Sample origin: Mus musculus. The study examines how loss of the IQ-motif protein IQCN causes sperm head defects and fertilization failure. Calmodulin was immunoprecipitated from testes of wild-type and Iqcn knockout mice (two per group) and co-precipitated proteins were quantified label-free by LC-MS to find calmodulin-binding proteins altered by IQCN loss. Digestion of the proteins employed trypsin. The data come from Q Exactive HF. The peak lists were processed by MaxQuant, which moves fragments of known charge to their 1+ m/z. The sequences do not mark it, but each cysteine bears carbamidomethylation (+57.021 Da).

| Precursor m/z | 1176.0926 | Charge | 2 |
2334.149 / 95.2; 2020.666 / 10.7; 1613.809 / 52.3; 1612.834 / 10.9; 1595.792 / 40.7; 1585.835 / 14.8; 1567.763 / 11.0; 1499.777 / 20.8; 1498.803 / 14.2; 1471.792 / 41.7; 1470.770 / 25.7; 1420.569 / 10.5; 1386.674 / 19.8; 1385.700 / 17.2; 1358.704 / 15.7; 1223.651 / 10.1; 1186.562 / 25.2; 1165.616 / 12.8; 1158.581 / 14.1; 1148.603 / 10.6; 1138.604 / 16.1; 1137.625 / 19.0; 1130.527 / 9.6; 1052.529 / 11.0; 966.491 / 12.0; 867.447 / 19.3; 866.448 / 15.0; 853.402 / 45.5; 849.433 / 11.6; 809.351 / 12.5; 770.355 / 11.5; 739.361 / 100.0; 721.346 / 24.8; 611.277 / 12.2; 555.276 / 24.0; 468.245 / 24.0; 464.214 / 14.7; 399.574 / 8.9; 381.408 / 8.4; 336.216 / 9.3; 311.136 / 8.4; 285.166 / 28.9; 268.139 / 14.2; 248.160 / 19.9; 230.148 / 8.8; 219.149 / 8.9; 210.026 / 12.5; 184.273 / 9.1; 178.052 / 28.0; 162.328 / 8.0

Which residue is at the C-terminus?
Lysine, written K.

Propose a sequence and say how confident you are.
QRPGQGLEWIGYINPSSGYTK, 99%

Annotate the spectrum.
230.148: y_2-H2O | 248.160: y_2 | 268.139: b_2-NH3 | 285.166: b_2 | 468.245: y_4 | 555.276: y_5 | 721.346: y_7-H2O | 739.361: y_7 | 849.433: b_8-NH3 | 853.402: y_8 | 866.448: b_8 | 966.491: y_9 | 1052.529: b_9 | 1148.603: b_10-NH3 | 1165.616: b_10 | 1186.562: y_11 | 1385.700: b_12 | 1498.803: b_13 | 1595.792: b_14-NH3 | 1612.834: b_14

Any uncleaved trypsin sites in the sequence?
No missed sites.

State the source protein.
IgM heavy chain VDJ region (X5J513), residues 33 to 53 (shared; other genes: 10).